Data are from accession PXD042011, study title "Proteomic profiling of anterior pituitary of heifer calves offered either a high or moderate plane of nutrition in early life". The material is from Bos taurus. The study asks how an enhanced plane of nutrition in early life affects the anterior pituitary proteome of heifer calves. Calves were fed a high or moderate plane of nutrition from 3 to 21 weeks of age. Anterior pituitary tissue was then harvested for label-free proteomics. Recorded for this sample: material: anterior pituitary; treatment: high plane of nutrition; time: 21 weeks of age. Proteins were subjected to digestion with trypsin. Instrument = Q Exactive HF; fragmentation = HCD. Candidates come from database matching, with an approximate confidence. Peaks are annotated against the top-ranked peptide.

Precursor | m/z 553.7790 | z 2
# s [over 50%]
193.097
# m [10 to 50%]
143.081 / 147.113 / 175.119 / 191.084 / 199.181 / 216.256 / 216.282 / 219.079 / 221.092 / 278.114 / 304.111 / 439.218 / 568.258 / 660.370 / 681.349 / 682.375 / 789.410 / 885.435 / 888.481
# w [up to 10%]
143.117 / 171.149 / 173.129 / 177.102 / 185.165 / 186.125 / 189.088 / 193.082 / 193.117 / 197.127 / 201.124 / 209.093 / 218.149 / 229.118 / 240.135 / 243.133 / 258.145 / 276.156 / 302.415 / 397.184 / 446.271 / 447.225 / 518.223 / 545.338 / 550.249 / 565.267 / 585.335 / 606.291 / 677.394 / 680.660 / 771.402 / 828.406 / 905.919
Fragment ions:
191.084 a2
789.410 y7
219.079 b2
888.481 y8
660.370 y6
175.119 y1
446.271 y4
258.145 internal VTG
545.338 y5
771.402 y7-H2O
240.135 internal VTG-H2O
Best hit: SMVEDVTGLR [0.99]
Theoretical neutral mass: 1105.5438 Da | Explained intensity: 24% | Backbone bonds with an ion: 6 of 9 | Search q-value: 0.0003 | Precursor neutral mass: 1105.543 Da | Residues the ladder does not order: S1-M2, T7-L9
Likely interfering peptide: GYGFIEYEK (2+), giving y1 147.113, b2 221.092, y2 276.156, b3 278.114, y3 439.218, y4 568.258, y5 681.349, y7 885.435